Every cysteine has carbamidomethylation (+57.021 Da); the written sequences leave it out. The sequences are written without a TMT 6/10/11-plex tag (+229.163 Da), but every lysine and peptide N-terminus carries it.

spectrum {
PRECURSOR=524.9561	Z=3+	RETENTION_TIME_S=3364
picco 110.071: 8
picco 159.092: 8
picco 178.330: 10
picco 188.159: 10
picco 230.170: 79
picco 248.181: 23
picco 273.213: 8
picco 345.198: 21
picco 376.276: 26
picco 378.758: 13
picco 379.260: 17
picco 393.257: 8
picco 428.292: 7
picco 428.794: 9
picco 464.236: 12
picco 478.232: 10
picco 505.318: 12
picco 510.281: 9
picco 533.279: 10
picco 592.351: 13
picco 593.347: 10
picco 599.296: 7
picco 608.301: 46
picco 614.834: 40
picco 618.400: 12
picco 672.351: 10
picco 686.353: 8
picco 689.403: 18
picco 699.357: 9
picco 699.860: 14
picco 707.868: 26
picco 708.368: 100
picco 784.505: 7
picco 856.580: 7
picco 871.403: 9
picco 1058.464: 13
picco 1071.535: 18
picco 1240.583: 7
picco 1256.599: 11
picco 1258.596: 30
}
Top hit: DTSITGELEK plus a sodium ion in place of a proton (+21.982 Da), site not determined (prob. 0.90)
Assignments: {"y1+": 376.276, "y2+": 505.318, "y3+": 618.400, "y9++": 614.834, "b1+": 345.198, "b3+": 533.279, "intact tag": 230.170}

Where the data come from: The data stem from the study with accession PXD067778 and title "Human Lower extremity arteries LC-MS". Sample from Homo sapiens. Sample conditions: material: lower extremity artery. Peptides were generated by digestion with trypsin. For these measurements the instrument was TripleTOF 5600 and fragmentation was done by HCD.